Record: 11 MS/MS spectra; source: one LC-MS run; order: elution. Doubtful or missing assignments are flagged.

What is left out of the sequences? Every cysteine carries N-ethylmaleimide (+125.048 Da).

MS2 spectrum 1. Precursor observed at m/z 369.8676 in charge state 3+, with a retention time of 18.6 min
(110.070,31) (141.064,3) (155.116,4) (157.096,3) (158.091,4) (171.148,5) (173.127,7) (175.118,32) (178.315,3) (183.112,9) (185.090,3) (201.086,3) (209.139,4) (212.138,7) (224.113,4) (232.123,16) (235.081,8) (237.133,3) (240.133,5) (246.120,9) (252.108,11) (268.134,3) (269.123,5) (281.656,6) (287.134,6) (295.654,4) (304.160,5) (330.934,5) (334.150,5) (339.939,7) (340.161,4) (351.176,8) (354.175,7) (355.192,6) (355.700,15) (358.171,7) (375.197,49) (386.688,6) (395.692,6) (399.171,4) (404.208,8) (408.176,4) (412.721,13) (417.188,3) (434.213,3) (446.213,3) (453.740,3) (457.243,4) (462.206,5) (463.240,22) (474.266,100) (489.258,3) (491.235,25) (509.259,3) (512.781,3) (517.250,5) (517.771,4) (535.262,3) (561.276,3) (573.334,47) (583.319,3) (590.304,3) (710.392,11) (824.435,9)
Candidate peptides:
1. T(-h2o)TVNHVVAER [likely]
2. TT(-h2o)VNHVVAER [long shot]
Observed mass: 1106.581 Da
Peak annotations, assuming the first: 110.070: immonium H | 157.096: a2 | 158.091: y1-NH3 | 175.118: y1 | 185.090: b2 | 201.086: int(AE) | 209.139: int(HV-CO) | 224.113: int(NH-CO) | 237.133: int(HV) | 252.108: int(NH) | 268.134: b5^2 | 287.134: y2-NH3 | 304.160: y2 | 351.176: int(VNH) | 355.700: y6^2 | 358.171: y3-NH3 | 375.197: y3 | 404.208: y7-NH3^2 | 412.721: y7^2 | 453.740: y8-NH3^2 | 457.243: y4-NH3 | 474.266: y4 | 512.781: y9^2 | 517.250: b5-H2O | 535.262: b5 | 573.334: y5 | 710.392: y6 | 824.435: y7

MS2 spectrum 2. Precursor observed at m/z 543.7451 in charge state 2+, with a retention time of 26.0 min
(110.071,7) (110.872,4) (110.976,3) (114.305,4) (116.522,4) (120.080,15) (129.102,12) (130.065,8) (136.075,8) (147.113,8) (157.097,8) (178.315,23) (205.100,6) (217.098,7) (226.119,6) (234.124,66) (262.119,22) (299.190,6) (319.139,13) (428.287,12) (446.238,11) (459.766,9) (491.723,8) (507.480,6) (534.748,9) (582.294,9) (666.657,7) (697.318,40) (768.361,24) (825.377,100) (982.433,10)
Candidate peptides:
1. NFGADGSQYK [near certain]
Chemical formula: C47H67N13O17
Mass error: -2.0 ppm
Bonds covered: 5 of 9
Observed mass: 1085.476 Da
Peak annotations: 120.080: immonium F | 129.102: y1-H2O | 136.075: immonium Y | 147.113: y1 | 205.100: int(FG) | 234.124: a2 | 262.119: b2 | 319.139: b3 | 534.748: precursor-H2O^2 | 582.294: y5 | 697.318: y6 | 768.361: y7 | 825.377: y8

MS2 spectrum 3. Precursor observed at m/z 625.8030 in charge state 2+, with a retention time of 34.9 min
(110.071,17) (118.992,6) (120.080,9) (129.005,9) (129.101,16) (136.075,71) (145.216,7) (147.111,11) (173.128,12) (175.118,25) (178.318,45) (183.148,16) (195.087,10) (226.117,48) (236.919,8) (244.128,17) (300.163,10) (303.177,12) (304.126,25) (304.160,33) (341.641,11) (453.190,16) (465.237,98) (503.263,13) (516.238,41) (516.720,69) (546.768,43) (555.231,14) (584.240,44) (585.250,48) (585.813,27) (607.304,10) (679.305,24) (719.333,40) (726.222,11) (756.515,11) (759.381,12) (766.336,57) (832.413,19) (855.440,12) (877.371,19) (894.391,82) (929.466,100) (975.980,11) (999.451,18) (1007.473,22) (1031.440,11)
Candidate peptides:
1. GSVIQSYPDER [near certain]
Chemical formula: C53H83N15O20
Mass error: -1.9 ppm
Bonds covered: 8 of 10
Observed mass: 1249.591 Da
Peak annotations: 136.075: immonium Y | 175.118: y1 | 226.117: b3-H2O | 244.128: b3 | 304.160: y2 | 516.238: y4 | 679.305: y5 | 766.336: y6 | 832.413: b8 | 877.371: y7-NH3 | 894.391: y7 | 1007.473: y8

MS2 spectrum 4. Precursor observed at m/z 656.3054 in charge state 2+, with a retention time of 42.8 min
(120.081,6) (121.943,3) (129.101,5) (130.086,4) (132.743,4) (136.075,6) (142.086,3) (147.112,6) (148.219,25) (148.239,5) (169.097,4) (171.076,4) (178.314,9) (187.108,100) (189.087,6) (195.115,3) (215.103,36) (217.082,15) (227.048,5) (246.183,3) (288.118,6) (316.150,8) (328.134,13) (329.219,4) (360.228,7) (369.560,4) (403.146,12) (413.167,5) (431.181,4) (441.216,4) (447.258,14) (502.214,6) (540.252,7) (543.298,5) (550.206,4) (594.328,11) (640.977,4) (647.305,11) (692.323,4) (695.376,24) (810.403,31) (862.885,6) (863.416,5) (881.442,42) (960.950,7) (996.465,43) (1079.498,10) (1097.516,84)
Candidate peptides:
1. DVTDADTFSNVK [near certain]
Chemical formula: C55H86N14O23
Mass error: -2.1 ppm
Bonds covered: 10 of 11
Observed mass: 1310.596 Da
Peak annotations: 120.081: immonium F | 129.101: y1-H2O | 130.086: y1-NH3 | 147.112: y1 | 187.108: a2 | 189.087: int(TD-CO) | 215.103: b2 | 217.082: int(TD) | 246.183: y2 | 288.118: int(TDA) | 316.150: b3 | 360.228: y3 | 403.146: int(TDAD) | 413.167: b4-H2O | 431.181: b4 | 441.216: y8^2 | 447.258: y4 | 502.214: b5 | 540.252: y10-H2O^2 | 594.328: y5 | 647.305: precursor-H2O^2 | 695.376: y6 | 810.403: y7 | 881.442: y8 | 996.465: y9 | 1079.498: y10-H2O | 1097.516: y10

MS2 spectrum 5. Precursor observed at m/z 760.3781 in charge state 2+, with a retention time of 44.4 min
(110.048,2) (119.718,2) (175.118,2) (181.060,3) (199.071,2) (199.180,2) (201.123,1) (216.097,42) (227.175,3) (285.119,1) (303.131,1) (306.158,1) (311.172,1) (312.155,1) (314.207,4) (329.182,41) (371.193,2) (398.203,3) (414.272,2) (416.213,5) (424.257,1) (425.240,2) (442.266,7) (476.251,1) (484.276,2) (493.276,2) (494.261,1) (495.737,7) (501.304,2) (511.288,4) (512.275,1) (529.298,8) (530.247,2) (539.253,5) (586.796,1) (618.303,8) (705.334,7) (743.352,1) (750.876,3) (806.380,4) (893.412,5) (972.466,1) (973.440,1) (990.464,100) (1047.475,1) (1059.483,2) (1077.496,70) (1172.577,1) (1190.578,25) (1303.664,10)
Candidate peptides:
1. SQLLSPSTSPSQMR via the M+1 peak [very likely]
Chemical formula: C62H107N19O23S
Bonds covered: 10 of 13
Observed mass: 1518.742 Da (M+1 peak)
Peak annotations: 175.118: y1 | 199.071: b2-NH3 | 199.180: int(LL-CO) | 201.123: int(LS) | 216.097: b2 | 227.175: int(LL) | 306.158: y2 | 311.172: b3-H2O | 312.155: b3-NH3 | 314.207: int(LLS) | 329.182: b3 | 414.272: a4 | 424.257: b4-H2O | 425.240: b4-NH3 | 442.266: b4 | 495.737: y9^2 | 501.304: a5 | 511.288: b5-H2O | 512.275: b5-NH3 | 529.298: b5 | 530.247: y10-H2O^2 | 539.253: y10^2 | 618.303: y5 | 705.334: y6 | 750.876: precursor-H2O^2 | 806.380: y7 | 893.412: y8 | 973.440: y9-NH3 | 990.464: y9 | 1059.483: y10-H2O | 1077.496: y10 | 1172.577: y11-H2O | 1190.578: y11 | 1303.664: y12

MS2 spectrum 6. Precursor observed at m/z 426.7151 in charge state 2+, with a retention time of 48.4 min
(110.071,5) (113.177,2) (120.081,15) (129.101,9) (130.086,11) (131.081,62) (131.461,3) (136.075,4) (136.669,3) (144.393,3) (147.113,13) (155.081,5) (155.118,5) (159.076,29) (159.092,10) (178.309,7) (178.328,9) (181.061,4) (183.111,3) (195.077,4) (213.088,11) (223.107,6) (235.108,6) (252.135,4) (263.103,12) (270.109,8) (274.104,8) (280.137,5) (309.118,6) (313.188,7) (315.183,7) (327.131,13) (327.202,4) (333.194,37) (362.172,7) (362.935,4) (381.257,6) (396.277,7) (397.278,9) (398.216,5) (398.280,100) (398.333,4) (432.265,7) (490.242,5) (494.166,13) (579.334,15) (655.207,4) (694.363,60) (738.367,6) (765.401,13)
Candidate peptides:
1. SADFVWK [near certain]
Chemical formula: C41H57N9O11
Mass error: -2.5 ppm
Bonds covered: 6 of 6
Observed mass: 851.416 Da
Peak annotations: 120.081: immonium F | 130.086: y1-NH3 | 131.081: a2 | 147.113: y1 | 159.076: b2 | 159.092: immonium W | 235.108: int(DF-CO) | 263.103: int(DF) | 274.104: b3 | 315.183: y2-H2O | 333.194: y2 | 362.172: int(DFV) | 432.265: y3 | 579.334: y4 | 694.363: y5 | 765.401: y6

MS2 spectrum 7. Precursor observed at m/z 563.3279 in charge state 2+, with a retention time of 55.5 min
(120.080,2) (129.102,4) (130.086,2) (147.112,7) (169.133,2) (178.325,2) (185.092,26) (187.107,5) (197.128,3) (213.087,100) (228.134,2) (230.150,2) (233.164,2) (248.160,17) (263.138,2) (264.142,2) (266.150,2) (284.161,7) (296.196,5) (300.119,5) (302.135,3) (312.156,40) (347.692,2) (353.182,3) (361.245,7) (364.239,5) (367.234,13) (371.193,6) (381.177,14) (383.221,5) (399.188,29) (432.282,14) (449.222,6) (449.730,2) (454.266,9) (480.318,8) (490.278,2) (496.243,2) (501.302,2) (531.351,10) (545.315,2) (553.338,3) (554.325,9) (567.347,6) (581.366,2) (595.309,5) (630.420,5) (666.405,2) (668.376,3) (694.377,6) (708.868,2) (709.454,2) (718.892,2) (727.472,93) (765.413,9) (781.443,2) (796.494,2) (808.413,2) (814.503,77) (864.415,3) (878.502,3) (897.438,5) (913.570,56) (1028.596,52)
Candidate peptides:
1. PDVSPVVAITK [near certain]
Chemical formula: C51H88N12O16
Mass error: -2.6 ppm
Bonds covered: 10 of 10
Observed mass: 1124.641 Da
Peak annotations: 129.102: y1-H2O | 130.086: y1-NH3 | 147.112: y1 | 169.133: int(PV-CO) | 185.092: a2 | 187.107: int(VS) | 197.128: int(PV) | 213.087: b2 | 230.150: y2-H2O | 248.160: y2 | 284.161: a3 | 296.196: int(PVV) | 302.135: int(DVS) | 312.156: b3 | 361.245: y3 | 364.239: y7^2 | 367.234: int(PVVA) | 371.193: a4 | 381.177: b4-H2O | 399.188: b4 | 432.282: y4 | 480.318: int(PVVAI) | 496.243: b5 | 531.351: y5 | 554.325: precursor-H2O^2 | 581.366: int(PVVAIT) | 595.309: b6 | 630.420: y6 | 694.377: b7 | 709.454: y7-H2O | 727.472: y7 | 765.413: b8 | 796.494: y8-H2O | 814.503: y8 | 878.502: b9 | 913.570: y9 | 1028.596: y10

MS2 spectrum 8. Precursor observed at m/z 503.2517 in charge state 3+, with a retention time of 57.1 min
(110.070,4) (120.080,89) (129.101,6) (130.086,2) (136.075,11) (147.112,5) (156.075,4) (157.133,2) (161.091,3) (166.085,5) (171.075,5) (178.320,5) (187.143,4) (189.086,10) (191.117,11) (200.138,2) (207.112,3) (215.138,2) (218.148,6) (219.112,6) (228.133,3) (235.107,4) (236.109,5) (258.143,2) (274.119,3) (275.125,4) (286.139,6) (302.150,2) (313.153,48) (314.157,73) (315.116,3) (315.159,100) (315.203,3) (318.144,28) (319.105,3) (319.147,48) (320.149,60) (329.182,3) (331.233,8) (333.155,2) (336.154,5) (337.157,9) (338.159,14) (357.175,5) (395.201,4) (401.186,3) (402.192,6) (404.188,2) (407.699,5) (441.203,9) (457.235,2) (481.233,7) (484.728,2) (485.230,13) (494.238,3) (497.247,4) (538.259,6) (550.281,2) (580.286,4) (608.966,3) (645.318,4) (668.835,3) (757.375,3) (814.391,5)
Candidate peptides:
1. AFTLNFGPQHPAAH [likely]
2. AFTINFGPQHPAAH [long shot]
Observed mass: 1506.733 Da
Peak annotations, assuming the first: 110.070: immonium H | 120.080: immonium F | 156.075: y1 | 191.117: a2 | 219.112: b2 | 302.150: b3-H2O | 329.182: int(TLN) | 395.201: y4 | 407.699: y8^2 | 481.233: y9^2 | 497.247: precursor-H2O^3 | 538.259: y10^2 | 645.318: y12^2 | 757.375: y7 | 814.391: y8

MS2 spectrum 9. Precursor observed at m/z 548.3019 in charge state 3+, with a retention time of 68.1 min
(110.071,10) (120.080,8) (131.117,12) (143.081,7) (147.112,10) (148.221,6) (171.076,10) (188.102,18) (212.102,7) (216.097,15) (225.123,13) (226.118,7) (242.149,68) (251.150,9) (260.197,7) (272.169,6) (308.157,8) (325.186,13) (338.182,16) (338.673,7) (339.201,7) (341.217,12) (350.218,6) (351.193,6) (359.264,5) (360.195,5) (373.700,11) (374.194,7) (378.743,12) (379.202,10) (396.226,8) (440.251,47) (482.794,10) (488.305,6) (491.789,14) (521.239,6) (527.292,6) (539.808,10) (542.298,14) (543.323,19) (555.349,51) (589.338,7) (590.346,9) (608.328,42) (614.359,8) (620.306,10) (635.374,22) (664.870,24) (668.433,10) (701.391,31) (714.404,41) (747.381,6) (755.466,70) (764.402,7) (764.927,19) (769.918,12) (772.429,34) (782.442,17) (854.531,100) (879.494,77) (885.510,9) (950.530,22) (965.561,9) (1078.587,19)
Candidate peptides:
1. NTVIHQAPFFEVIK [near certain]
Chemical formula: C78H119N19O20
Mass error: -2.4 ppm
Bonds covered: 13 of 13
Observed mass: 1641.884 Da
Peak annotations: 110.071: immonium H | 120.080: immonium F | 147.112: y1 | 188.102: a2 | 216.097: b2 | 251.150: int(IH) | 260.197: y2 | 338.182: b6-H2O^2 | 338.673: b6-NH3^2 | 350.218: int(VIH) | 359.264: y3 | 373.700: b7-H2O^2 | 374.194: b7-NH3^2 | 440.251: y7^2 | 488.305: y4 | 521.239: int(PFFE) | 542.298: precursor-H2O^3 | 608.328: y10^2 | 620.306: int(PFFEV) | 635.374: y5 | 664.870: y11^2 | 714.404: y12^2 | 747.381: b7-NH3 | 764.402: b7 | 764.927: y13^2 | 782.442: y6 | 879.494: y7 | 950.530: y8 | 1078.587: y9

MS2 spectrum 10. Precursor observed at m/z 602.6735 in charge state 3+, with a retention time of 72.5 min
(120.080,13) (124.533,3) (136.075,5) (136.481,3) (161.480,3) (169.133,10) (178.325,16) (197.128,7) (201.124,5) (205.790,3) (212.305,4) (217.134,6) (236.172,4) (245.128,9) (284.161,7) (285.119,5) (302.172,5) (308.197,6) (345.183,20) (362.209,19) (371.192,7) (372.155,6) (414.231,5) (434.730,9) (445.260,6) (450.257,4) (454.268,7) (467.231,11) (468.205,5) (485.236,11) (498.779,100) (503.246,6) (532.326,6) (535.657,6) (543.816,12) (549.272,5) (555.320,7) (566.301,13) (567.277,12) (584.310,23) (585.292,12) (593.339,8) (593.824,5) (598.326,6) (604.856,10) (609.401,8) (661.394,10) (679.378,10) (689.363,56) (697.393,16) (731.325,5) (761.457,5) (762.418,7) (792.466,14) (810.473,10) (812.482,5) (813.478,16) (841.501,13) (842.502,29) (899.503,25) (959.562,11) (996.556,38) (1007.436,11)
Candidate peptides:
1. NST(-h2o)SLIVLPPLPDSSRK [toss-up]
2. NS(-h2o)TSLIVLPPLPDSSRK [long shot]
Observed mass: 1804.999 Da
Peak annotations, assuming the first: 201.124: int(SL) | 284.161: int(T(-h2o)SL) | 285.119: b3 | 308.197: int(LPP) | 345.183: y6^2 | 371.192: int(ST(-h2o)SL) | 372.155: b4 | 450.257: y8^2 | 467.231: b5-H2O | 468.205: b5-NH3 | 485.236: b5 | 498.779: y9^2 | 535.657: y15^3 | 555.320: y10^2 | 598.326: b6 | 604.856: y11^2 | 661.394: y12^2 | 679.378: b7-H2O | 689.363: y6 | 697.393: b7 | 761.457: y14^2 | 792.466: b8-H2O | 810.473: b8 | 899.503: y8 | 996.556: y9

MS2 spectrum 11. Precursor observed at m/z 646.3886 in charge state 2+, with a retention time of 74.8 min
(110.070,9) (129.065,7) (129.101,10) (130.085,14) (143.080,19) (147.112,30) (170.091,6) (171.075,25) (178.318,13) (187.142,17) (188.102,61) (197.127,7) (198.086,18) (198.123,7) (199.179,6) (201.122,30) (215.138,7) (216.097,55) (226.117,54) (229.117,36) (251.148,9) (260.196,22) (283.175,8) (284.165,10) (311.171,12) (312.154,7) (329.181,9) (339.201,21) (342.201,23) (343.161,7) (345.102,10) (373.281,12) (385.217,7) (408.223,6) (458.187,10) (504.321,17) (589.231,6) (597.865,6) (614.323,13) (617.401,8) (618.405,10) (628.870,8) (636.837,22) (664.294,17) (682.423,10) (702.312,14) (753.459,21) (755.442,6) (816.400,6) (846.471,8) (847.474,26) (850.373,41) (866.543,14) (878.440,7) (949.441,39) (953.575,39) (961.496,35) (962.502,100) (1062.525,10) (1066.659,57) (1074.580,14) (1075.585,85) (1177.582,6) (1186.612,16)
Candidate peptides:
1. PQISLAALITHK [very likely]
2. PQISIAALITHK [long shot]
Chemical formula: C59H102N16O16
Mass error: -2.6 ppm
Bonds covered: 8 of 11
Observed mass: 1290.763 Da
Peak annotations, assuming the first: 110.070: immonium H | 129.101: y1-H2O | 130.085: y1-NH3 | 147.112: y1 | 198.123: a2 | 226.117: b2 | 311.171: int(QIS-H2O) | 329.181: int(QIS) | 339.201: b3 | 385.217: y3 | 408.223: b4-H2O | 597.865: y11^2 | 682.423: y6 | 753.459: y7 | 866.543: y8 | 953.575: y9 | 1066.659: y10

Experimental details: The study's record names Yarrowia lipolytica and Rhodotorula toruloides. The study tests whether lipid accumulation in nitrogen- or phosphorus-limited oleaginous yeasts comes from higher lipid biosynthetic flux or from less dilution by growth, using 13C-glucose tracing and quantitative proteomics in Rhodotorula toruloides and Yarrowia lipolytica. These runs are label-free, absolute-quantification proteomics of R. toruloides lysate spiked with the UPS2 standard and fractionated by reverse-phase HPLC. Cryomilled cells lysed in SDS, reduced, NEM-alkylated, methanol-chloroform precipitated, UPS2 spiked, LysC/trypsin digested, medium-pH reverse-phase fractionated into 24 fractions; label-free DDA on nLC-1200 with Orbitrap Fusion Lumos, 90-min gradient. The sample: strain: IFO0880; material: cells; method: label-free data-dependent acquisition, Orbitrap Fusion Lumos. Protein digestion was performed with trypsin. Which fragmentation method? HCD.